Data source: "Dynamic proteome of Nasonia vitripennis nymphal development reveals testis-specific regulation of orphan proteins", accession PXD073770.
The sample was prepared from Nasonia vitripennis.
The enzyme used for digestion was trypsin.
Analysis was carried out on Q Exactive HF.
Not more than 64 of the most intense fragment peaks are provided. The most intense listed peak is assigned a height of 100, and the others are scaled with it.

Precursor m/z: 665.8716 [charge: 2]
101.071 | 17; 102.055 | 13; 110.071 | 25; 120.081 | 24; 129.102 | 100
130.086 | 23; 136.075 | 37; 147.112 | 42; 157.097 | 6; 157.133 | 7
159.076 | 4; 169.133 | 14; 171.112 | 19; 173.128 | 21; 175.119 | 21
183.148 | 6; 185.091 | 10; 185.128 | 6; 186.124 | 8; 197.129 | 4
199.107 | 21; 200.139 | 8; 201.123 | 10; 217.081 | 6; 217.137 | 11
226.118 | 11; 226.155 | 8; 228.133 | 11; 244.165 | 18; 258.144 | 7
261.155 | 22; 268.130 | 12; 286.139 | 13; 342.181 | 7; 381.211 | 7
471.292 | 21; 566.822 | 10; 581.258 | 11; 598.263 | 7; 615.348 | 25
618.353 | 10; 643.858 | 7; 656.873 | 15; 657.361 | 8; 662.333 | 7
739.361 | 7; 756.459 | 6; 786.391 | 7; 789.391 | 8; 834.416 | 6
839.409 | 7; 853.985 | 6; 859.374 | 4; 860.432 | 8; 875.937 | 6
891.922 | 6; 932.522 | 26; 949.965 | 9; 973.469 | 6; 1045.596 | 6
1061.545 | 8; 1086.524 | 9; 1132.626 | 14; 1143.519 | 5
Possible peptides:
  TPSIGKEFPLNK (very high)
Modified residues: none; Calculated mass: 1329.7293 Da; Explained intensity: 51%; Backbone bonds with an ion: 8 of 11; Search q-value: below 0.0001
Labelled peaks:
- immonium E, 102.055
- immonium F, 120.081
- y1-H2O, 129.102
- y1-NH3, 130.086
- y1, 147.112
- a2, 171.112
- b2, 199.107
- a3, 258.144
- y2, 261.155
- b3-H2O, 268.130
- b3, 286.139
- b4-H2O, 381.211
- y4, 471.292
- y10^2, 566.822
- y11^2, 615.348
- y5, 618.353
- prec-H2O^2, 656.873
- prec-NH3^2, 657.361
- y8, 932.522
- y9, 1045.596
- y10, 1132.626